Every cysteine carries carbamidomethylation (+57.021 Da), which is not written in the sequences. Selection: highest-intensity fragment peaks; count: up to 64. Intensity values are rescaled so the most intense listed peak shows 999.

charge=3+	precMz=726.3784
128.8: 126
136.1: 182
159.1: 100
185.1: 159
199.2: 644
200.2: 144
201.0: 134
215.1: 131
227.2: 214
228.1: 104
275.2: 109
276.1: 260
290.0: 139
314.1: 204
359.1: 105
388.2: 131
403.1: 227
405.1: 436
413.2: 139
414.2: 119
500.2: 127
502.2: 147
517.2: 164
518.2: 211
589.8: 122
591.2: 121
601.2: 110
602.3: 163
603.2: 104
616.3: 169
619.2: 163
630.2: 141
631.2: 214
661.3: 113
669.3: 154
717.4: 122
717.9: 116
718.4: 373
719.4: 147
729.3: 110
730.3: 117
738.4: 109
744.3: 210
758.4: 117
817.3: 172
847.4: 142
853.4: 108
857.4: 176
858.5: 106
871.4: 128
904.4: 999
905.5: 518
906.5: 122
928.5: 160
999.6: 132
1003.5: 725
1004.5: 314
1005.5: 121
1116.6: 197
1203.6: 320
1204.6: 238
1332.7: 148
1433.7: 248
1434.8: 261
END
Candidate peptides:
* LLDCEITESIVGEGCILKK 0.99
Formula: C93H161N23O32S2; Calculated mass: 2176.1119 Da; Error: +0.7 ppm; Share of listed intensity explained: 55%; Backbone bonds with an ion: 13 of 18; From protein: Glucose-1-phosphate adenylyltransferase (Tery_4395, Q10WJ1); Position in protein: 300-318; Protein's organism: Trichodesmium erythraeum
Identified fragments:
199.2  a2
227.2  b2
275.2  y2
314.1  a3
388.2  y3
502.2  b4 or y9++
602.3  y11++
631.2  b5
661.3  y5
717.4  y13++
718.4  y6
719.4  y6 iso1
730.3  b13++
744.3  b6
847.4  y7
904.4  y8
905.5  y8 iso1
1003.5  y9
1004.5  y9 iso1
1116.6  y10
1203.6  y11
1204.6  y11 iso1
1332.7  y12
1433.7  y13
1434.8  y13 iso1

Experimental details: The analysed material came from Trichodesmium erythraeum IMS101. Recorded for this sample: strain: IMS101. Enzyme: trypsin. Measured on Orbitrap Fusion. Expect fragment mass errors of up to 0.5 m/z.